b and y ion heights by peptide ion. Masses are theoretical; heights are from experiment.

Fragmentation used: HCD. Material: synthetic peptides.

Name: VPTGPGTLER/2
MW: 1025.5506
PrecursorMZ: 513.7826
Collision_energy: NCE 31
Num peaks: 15
175.1190 70 y1
197.1284 120 b2
298.1761 30 b3
336.6874 120 y6^2+
355.1976 30 b4
365.1981 50 y7^2+
415.7220 30 y8^2+
464.2484 999 y9^2+
518.2933 10 y4
575.3148 50 y5
672.3675 200 y6
729.3890 420 y7
830.4366 500 y8
852.4462 10 b9
927.4894 130 y9

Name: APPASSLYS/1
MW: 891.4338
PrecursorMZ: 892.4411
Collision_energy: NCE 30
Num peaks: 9
169.0972 809 b2
266.1499 909 b3
337.1870 390 b4
424.2191 330 b5
511.2511 260 b6
624.3351 939 b7
724.3512 320 y7
787.3985 609 b8
821.4039 999 y8

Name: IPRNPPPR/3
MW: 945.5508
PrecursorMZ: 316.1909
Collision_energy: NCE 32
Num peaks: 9
175.1190 240 y1
272.1717 170 y2
367.2452 30 b3
368.7143 110 y6^2+
369.2245 260 y3
417.2407 999 y7^2+
466.2773 500 y4
481.2881 80 b4
580.3202 230 y5

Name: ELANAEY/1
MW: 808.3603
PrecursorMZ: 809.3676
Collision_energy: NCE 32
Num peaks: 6
182.0812 236 y1
243.1339 763 b2
314.1711 555 b3
428.2140 555 b4
499.2511 999 b5
628.2937 180 b6

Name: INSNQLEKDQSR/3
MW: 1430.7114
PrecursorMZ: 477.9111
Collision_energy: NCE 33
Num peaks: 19
175.1190 80 y1
228.1343 120 b2
262.1510 80 y2
317.1694 40 y5^2+
381.6907 20 y6^2+
390.2096 290 y3
438.2327 50 y7^2+
502.2620 90 y8^2+
505.2365 310 y4
557.2678 40 b5
559.2834 170 y9^2+
602.7994 699 y10^2+
629.3071 10 b11^2+
633.3315 300 y5
659.8209 999 y11^2+
762.3741 390 y6
875.4581 310 y7
1003.5167 80 y8
1117.5596 40 y9

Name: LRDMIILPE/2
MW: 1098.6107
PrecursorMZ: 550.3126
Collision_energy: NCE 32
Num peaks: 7
148.0604 10 y1
245.1132 999 y2
358.1973 50 y3
516.2599 10 b4
629.3439 120 b5
742.4280 390 b6
855.5121 649 b7

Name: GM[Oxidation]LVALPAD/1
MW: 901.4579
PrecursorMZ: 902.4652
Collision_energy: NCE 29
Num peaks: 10
205.0641 30 b2
302.1347 230 y3
318.1482 110 b3
415.2187 160 y4
417.2166 90 b4
486.2558 30 y5
488.2537 250 b5
601.3378 999 b6
698.4083 50 y7
769.4277 50 b8

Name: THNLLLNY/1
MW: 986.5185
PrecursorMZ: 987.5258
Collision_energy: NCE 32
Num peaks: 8
182.0812 30 y1
239.1139 709 b2
296.1241 40 y2
353.1568 849 b3
466.2408 999 b4
579.3250 589 b5
692.4090 250 b6
806.4519 70 b7